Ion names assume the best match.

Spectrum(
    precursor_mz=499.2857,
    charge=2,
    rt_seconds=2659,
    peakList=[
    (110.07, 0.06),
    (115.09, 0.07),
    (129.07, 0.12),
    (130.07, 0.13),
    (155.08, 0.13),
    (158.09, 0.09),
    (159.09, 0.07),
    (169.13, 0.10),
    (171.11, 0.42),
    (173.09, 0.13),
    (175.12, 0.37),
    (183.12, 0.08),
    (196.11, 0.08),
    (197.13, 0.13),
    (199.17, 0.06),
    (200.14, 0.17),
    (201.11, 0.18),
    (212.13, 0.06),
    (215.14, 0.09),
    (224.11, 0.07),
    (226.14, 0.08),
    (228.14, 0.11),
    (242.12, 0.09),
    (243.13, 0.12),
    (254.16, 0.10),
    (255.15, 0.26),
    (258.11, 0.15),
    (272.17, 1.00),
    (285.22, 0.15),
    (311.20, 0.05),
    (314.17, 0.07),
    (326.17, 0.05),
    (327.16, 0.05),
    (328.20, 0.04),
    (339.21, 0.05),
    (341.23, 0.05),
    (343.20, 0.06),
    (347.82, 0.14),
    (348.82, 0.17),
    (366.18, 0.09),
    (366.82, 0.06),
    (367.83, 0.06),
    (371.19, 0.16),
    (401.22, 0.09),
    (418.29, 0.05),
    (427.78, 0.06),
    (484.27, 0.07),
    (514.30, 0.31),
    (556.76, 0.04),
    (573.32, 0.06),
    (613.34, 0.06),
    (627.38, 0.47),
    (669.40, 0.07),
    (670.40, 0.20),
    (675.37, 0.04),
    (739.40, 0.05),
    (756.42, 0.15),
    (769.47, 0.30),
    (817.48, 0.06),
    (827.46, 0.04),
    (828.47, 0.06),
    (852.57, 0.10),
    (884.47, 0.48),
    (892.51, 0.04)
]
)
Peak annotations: 272.17 is y2, 884.47 is y8, 627.38 is y5, 171.11 is b2, 175.12 is y1, 514.30 is y4, 255.15 is y2-NH3, 371.19 is b4, 756.42 is y6, 129.07 is internal GA, 243.13 is internal EL, 254.16 is y2-H2O, 158.09 is y1-NH3, 401.22 is y3, 314.17 is internal AEL, 484.27 is b5, 343.20 is a4, 739.40 is y6-NH3, 827.46 is y7
Possible peptides: {"LGAELIEPR": "near certain, 99%"}
Chemical formula: C44H76N12O14
Monoisotopic mass: 996.5604 Da
Mass error: -3.6 ppm
Backbone bonds with an ion: 8 of 8
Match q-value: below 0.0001
Protein's organism: Corynebacterium glutamicum
Neutral mass: 996.557 Da

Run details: The sample was prepared from Corynebacterium glutamicum ATCC 13032. The sample: strain: ATCC 13032; genotype: wild type; material: cells; medium: glucose minimal medium; time: late exponential phase; treatment: regular iron; dose: 36 µM iron. Protein digestion was performed with trypsin. Instrument = TripleTOF 6600.